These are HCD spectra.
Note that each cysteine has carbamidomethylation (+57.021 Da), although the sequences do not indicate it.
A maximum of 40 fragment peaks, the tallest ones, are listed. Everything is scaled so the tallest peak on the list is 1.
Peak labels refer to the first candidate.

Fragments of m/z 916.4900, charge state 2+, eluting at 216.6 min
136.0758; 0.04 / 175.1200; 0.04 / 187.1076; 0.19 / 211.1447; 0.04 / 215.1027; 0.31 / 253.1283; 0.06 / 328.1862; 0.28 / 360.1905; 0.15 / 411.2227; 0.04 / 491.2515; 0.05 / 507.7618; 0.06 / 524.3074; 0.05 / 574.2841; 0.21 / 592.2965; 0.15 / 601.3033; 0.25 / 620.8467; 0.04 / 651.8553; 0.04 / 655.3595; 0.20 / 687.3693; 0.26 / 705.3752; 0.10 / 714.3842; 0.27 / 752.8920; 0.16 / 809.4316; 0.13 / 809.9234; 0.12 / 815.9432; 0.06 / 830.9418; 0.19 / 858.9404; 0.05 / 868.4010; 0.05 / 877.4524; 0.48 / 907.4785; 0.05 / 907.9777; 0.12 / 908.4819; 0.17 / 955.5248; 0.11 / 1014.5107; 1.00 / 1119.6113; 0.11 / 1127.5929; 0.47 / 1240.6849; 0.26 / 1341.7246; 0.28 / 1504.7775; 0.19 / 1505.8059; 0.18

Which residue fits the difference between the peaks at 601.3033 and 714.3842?
The residue mass of leucine or isoleucine (L/I) is 113.0841, which matches the gap of 113.0809.

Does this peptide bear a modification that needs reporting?
No modification to report.

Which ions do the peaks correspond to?
- 136.0758: Imm-Y
- 187.1076: a2
- 215.1027: b2
- 328.1862: b3
- 491.2515: b4
- 507.7618: y8++
- 574.2841: b5-H2O
- 592.2965: b5
- 601.3033: y5
- 620.8467: y10++
- 687.3693: b6-H2O
- 705.3752: b6
- 714.3842: y6
- 752.8920: y12++
- 809.4316: y13++
- 877.4524: y7
- 907.4785: parent-H2O++
- 907.9777: parent-NH3++
- 908.4819: parent-NH3++ isotope
- 955.5248: b8
- 1014.5107: y8
- 1127.5929: y9
- 1240.6849: y10
- 1341.7246: y11
- 1504.7775: y12

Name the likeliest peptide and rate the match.
1. DVIYTLIHYINQRPS 99%

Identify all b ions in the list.
b2, b3, b4, b5, b6 and b8.